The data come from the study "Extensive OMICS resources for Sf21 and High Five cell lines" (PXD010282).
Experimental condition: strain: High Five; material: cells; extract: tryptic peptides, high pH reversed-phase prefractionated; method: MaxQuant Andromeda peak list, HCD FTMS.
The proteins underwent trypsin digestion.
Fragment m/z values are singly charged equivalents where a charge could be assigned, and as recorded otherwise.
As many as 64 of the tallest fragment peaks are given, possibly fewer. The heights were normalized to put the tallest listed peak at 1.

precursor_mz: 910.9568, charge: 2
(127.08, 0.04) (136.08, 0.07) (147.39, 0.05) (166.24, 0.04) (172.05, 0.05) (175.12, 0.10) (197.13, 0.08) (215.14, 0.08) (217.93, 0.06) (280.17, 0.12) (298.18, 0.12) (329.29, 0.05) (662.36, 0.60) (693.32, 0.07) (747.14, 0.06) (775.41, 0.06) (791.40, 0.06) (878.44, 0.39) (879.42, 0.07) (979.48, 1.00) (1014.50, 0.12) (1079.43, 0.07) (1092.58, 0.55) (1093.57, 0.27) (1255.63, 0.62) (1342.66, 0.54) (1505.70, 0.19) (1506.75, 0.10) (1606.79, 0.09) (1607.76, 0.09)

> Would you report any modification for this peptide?
The answer is no.

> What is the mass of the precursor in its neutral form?
Take the m/z, subtract 1.00728, multiply what remains by 2, and you get 1819.899 Da.

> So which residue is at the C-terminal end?
R, arginine.

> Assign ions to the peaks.
175.12 → y1
662.36 → y5
791.40 → y6
878.44 → y7
979.48 → y8
1092.58 → y9
1255.63 → y10
1342.66 → y11
1606.79 → y13
215.14 → b2
197.13 → b2-H2O
298.18 → b3-H2O
136.08 → immonium Y

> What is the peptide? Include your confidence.
ITTYSYLTSEPNYLR (secure, 99%)

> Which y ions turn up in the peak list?
y1, y5, y6, y7, y8, y9, y10, y11 and y13.

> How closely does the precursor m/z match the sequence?
A theoretical m/z of 910.9569 puts the error at -0.1 ppm.

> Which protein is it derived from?
Actin-binding LIM protein 3 (LOC113506149, A0A7E5WVD9, Trichoplusia ni), residues 340 to 354.